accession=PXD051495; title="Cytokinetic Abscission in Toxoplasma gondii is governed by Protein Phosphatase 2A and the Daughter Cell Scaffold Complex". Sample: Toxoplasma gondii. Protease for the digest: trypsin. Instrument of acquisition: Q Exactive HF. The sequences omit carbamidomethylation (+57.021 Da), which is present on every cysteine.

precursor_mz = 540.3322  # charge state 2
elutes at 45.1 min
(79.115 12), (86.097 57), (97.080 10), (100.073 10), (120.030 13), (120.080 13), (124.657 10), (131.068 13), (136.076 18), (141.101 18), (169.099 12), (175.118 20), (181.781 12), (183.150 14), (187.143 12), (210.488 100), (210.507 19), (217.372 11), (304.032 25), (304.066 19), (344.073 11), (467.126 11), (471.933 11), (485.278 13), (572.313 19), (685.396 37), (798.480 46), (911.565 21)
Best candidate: APILISNVPR
Posterior probability: 0.99
Mods: none; Chemical formula: C49H86N14O13; Share of listed intensity explained: 41%; Bonds covered: 6 of 9; From protein: isocitrate dehydrogenase (NADP(+)) (TGME49_313140, S8EUA8); Protein positions: 282-291; Organism: Toxoplasma gondii; Residues whose order the peaks leave open: A1-P2, N7-P9
Marked peaks: 175.118 -> y1 | 485.278 -> y4 | 572.313 -> y5 | 685.396 -> y6 | 798.480 -> y7 | 911.565 -> y8 | 169.099 -> b2 | 141.101 -> a2 | 86.097 -> imm L/I